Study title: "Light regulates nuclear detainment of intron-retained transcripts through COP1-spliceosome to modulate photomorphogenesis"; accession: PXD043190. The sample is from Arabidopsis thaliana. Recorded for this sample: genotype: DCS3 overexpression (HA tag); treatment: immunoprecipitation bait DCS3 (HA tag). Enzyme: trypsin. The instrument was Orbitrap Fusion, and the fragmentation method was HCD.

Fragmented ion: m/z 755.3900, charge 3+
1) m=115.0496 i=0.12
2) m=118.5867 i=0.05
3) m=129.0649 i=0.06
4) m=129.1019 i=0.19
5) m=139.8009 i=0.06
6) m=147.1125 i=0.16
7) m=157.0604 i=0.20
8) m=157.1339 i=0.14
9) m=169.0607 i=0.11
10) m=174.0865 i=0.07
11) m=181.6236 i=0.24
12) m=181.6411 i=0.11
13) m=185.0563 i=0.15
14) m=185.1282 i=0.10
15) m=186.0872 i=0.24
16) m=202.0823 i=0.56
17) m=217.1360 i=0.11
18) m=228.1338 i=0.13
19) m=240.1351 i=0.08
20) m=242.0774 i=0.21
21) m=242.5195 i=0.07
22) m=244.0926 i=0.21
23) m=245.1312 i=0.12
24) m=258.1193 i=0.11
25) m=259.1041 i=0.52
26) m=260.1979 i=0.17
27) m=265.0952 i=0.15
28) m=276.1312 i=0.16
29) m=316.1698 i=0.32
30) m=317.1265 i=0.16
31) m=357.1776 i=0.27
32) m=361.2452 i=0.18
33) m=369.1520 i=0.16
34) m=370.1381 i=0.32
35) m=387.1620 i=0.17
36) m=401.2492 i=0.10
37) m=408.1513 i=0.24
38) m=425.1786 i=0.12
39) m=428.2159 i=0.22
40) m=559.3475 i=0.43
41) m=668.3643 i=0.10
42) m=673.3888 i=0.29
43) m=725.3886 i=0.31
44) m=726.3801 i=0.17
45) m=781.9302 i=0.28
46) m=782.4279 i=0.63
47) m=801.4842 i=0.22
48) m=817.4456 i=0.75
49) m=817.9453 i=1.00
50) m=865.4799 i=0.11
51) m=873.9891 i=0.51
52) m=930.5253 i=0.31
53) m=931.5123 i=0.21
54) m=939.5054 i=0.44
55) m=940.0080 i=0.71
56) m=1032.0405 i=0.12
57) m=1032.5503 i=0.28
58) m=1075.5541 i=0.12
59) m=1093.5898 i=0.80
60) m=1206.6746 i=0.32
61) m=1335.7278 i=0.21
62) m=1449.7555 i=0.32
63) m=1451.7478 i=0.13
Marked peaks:
y1: 147.1125
y2: 260.1979
y3: 361.2452
y5: 559.3475
y6: 673.3888
y7: 801.4842
y7^2+: 401.2492
y8: 930.5253
y9: 1093.5898
y10: 1206.6746
y11: 1335.7278
y11^2+: 668.3643
y12: 1449.7555
y12^2+: 725.3886
y13^2+: 781.9302
y14^2+: 817.4456
y15^2+: 873.9891
y16^2+: 939.5054
y18^2+: 1032.0405
y19^3+: 726.3801
b2: 202.0823
b3: 259.1041
b4: 387.1620
y1-H2O: 129.1019
y15-NH3^2+: 865.4799
b2-NH3: 185.0563
b3-NH3: 242.0774
b4-H2O: 369.1520
b4-NH3: 370.1381
a2: 174.0865
LA-CO internal: 157.1339
LA internal: 185.1282
GQ internal: 186.0872
ML-CO internal: 217.1360
IN internal: 228.1338
NE internal: 244.0926
ML internal: 245.1312
MLA internal: 316.1698
GQM internal: 317.1265
INE internal: 357.1776
AINE internal: 428.2159
y14^2+ M+1: 817.9453
y16^2+ M+1: 940.0080
y18^2+ M+1: 1032.5503
Candidate sequences:
1. SNGQMLAINEIYEKNPTTIK, probability 99%
PTMs: none | Calculated mass: 2263.1518 Da | Precursor mass error: -1.6 ppm | Matched intensity: 81%